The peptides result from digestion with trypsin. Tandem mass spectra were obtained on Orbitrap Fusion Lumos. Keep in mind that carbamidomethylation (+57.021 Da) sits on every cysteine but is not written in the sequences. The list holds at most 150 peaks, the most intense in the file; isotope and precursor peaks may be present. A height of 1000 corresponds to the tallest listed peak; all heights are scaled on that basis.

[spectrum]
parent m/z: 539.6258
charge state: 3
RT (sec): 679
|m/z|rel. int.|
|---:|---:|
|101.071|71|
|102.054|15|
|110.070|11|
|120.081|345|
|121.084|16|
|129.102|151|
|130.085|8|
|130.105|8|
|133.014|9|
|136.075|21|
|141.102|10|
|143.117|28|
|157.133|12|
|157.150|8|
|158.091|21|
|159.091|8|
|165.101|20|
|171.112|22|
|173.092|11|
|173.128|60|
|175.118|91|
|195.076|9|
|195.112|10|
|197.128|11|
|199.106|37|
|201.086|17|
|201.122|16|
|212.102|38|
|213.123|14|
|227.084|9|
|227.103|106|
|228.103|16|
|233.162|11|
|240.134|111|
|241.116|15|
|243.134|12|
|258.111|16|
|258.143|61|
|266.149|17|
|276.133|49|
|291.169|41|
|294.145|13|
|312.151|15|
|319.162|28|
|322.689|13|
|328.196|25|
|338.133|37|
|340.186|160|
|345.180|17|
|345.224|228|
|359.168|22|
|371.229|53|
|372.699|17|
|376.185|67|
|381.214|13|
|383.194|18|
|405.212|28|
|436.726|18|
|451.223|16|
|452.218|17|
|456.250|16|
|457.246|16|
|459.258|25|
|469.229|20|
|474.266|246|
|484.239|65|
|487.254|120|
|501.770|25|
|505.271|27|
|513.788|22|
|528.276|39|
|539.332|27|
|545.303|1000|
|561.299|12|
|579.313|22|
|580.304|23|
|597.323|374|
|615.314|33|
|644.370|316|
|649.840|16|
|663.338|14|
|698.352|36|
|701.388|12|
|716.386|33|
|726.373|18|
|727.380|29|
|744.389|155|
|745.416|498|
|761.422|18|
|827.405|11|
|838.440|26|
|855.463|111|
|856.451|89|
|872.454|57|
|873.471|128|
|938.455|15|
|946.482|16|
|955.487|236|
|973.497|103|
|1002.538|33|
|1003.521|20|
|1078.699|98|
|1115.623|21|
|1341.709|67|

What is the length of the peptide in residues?
Number of residues: 14.

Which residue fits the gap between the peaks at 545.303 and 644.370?
Gap 99.067: valine (V), residue mass 99.068.

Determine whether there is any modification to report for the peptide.
Nope.

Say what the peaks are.
101.07 -> imm. Q, 102.05 -> imm. E, 120.08 -> imm. F, 121.08 -> imm. F M+1, 143.12 -> internal VA-CO, 158.09 -> y1-NH3, 171.11 -> internal VA, 173.09 -> internal AE-CO, 173.13 -> internal TV-CO, 175.12 -> y1, 199.11 -> internal EP-CO, 201.09 -> internal AE, 201.12 -> internal TV, 227.10 -> internal EP, 228.10 -> internal EP M+1, 240.13 -> b2-H2O, 241.12 -> b2-NH3, 243.13 -> internal EL, 258.14 -> b2, 276.13 -> internal FQ, 322.69 -> y6^2, 328.20 -> y3-NH3, 340.19 -> internal PEL, 345.22 -> y3, 372.70 -> b6^2, 436.73 -> b7^2, 456.25 -> y4-H2O, 469.23 -> internal EPEL, 474.27 -> y4, 484.24 -> b4, 487.25 -> b8^2, 501.77 -> y9-H2O^2, 528.28 -> y5-NH3, 545.30 -> y5, 579.31 -> b5-H2O, 597.32 -> b5, 615.31 -> internal PELFQ, 644.37 -> y6, 726.37 -> b6-H2O, 744.39 -> b6, 745.42 -> y7, 855.46 -> y8-H2O, 856.45 -> y8-NH3, 872.45 -> b7, 873.47 -> y8, 955.49 -> b8-H2O, 973.50 -> b8, 1002.54 -> y9-H2O, 1003.52 -> y9-NH3, 1115.62 -> y10-H2O, 1341.71 -> y12-H2O

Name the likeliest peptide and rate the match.
  KEPELFQTVAEGLR - 0.99

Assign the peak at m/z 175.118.
The peak at m/z 175.118 comes from y1, that is, the last residue (R), charge 1+.

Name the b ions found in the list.
b2, b4, b5, b6, b7 and b8.

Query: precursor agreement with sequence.
The calculated m/z equals 539.6263; accordingly, the error equals -0.9 ppm.